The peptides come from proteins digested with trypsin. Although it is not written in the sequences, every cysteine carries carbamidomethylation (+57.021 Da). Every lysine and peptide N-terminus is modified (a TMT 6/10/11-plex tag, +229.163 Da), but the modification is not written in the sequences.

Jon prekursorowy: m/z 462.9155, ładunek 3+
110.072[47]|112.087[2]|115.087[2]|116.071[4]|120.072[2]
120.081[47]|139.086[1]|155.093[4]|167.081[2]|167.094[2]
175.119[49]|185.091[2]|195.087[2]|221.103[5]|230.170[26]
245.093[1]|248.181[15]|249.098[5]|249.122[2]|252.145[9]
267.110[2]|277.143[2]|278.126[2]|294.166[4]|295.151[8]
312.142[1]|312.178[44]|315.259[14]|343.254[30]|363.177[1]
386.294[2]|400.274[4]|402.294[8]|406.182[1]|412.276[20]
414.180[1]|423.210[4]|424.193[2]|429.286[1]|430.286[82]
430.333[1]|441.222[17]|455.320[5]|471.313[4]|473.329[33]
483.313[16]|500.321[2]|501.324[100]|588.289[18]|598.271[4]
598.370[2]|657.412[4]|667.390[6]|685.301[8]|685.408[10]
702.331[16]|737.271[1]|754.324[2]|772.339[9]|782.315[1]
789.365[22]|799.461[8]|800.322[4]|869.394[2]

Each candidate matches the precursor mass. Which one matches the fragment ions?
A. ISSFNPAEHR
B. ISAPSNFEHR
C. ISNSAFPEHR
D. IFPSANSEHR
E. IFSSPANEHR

ISAPSNFEHR, labeled B. The b and y ions that match come to 5 for A, 11 for B, 5 for C, 4 for D and 4 for E.

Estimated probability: 99%
Ions assigned:
imm H	110.072
imm R-NH3	112.087
imm F	120.081
PS-H2O internal	167.081
y1	175.119
PS internal	185.091
whole tag	230.170
EH-H2O internal	249.098
EH internal	267.110
y2-H2O	294.166
y2-NH3	295.151
y2	312.178
a1	315.259
b1	343.254
a2	402.294
b2-H2O	412.276
FEH internal	414.180
y3-H2O	423.210
y3-NH3	424.193
b2	430.286
y3	441.222
a3	473.329
b3-H2O	483.313
b3	501.324
y4	588.289
b4	598.370
a5	657.412
y5-NH3	685.301
b5	685.408
y5	702.331
y6-NH3	772.339
y6	789.365
y7-NH3	869.394